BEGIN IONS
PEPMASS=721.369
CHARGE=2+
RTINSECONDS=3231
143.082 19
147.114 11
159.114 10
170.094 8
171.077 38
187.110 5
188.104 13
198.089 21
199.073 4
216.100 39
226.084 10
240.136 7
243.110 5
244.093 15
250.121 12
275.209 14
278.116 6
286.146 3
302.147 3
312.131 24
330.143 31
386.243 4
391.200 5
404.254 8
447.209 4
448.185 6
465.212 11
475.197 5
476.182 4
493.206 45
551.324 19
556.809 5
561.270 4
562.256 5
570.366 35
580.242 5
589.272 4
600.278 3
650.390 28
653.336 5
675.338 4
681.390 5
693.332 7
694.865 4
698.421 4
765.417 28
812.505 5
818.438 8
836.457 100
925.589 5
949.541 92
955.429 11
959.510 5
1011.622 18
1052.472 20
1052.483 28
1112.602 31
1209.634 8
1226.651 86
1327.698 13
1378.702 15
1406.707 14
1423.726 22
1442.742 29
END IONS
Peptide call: (+57.02)-GTNYLADVFEKK (confidence 0.80) / none of these (confidence 0.20)
Neutral mass: 1440.723 Da
Assigned peaks: 147.114 = y1 | 275.209 = y2 | 404.254 = y3 | 551.324 = y4 | 650.390 = y5 | 765.417 = y6 | 836.457 = y7 | 949.541 = y8 | 1112.602 = y9 | 556.809 = y9(2+) | 1226.651 = y10 | 1327.698 = y11 | 216.100 = b2 | 330.143 = b3 | 493.206 = b4 | 386.243 = y3-18 | 818.438 = y7-18 | 1209.634 = y10-17 | 198.089 = b2-18 | 312.131 = b3-18 | 475.197 = b4-18 | 476.182 = b4-17 | 589.272 = b5-17 | 188.104 = a2 | 302.147 = a3 | 465.212 = a4 | 250.121 = int NY-28 | 278.116 = int NY | 391.200 = int NYL

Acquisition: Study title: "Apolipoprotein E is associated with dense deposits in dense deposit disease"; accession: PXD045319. Species sampled: Homo sapiens. Experimental condition: material: laser-microdissected glomeruli (FFPE kidney biopsy); clinical group: C3 glomerulonephritis. Digest: trypsin.